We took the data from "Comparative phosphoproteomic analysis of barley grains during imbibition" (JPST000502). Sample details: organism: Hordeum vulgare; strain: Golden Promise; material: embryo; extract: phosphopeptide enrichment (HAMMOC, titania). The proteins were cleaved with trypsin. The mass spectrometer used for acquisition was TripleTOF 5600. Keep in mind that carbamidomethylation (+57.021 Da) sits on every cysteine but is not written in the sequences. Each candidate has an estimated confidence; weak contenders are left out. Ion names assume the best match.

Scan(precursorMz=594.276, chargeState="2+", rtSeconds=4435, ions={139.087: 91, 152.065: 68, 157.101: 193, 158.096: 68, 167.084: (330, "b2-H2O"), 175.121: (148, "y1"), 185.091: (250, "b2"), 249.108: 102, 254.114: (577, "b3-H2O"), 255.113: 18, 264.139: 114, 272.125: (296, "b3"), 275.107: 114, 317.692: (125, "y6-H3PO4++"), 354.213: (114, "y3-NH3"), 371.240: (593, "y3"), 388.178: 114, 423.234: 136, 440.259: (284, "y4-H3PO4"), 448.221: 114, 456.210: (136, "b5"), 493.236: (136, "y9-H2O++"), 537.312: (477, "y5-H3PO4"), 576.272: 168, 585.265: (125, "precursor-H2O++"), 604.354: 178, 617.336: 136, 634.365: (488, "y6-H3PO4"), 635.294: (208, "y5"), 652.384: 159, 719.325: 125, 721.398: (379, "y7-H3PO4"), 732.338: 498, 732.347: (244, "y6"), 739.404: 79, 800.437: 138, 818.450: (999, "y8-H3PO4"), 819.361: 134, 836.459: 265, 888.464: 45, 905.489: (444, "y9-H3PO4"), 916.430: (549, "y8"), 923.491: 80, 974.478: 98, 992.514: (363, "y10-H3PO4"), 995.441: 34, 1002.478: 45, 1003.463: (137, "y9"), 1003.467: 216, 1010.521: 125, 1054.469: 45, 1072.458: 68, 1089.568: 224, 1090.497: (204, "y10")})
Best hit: PSSPSPPS(ph)PVR
P(correct): 0.99
Alternatives: none
PTMs: phosphorylation on S8
Calculated monoisotopic mass: 1186.5384 Da
Intensity explained: 66%
Bond coverage: 7 of 10
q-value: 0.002
Observed mass: 1186.537 Da
Stretches of unproven order: P4-S5, P7-S8, P9-V10